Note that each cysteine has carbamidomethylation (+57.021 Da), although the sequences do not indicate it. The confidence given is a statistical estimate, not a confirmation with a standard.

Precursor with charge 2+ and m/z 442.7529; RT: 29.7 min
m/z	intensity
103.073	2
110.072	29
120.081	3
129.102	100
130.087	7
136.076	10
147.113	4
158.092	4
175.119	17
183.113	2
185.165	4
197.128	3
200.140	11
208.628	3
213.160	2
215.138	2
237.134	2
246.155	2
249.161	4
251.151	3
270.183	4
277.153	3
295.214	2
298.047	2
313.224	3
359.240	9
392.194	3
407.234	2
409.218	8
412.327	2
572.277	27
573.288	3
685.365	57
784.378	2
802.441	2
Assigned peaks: 120.08 is imm F; 136.08 is imm Y; 158.09 is y1-NH3; 175.12 is y1; 183.11 is b2-NH3; 200.14 is b2; 249.16 is int. LY-CO; 277.15 is int. LY; 295.21 is b3-H2O; 313.22 is b3; 392.19 is y3-NH3; 407.23 is y6^2+; 409.22 is y3; 572.28 is y4; 685.37 is y5
Top hit: AKLYFSR
Assignment confidence: near certain, 99%
Other contenders: none
Chemical formula: C42H65N11O10 | Precursor mass error: -0.4 ppm | Intensity explained: 46% | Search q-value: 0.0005 | Source protein: Glycogen debranching enzyme (AGL, P35573) | Species: Homo sapiens

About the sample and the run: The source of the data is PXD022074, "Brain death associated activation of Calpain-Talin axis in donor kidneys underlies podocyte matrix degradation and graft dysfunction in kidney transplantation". Sampled organism(s): Homo sapiens. Experimental condition: run type: fraction series; material: kidney cortex biopsy, pooled; fraction: gel slice 06. Proteolytic enzyme: trypsin. The instrument used was Q Exactive HF.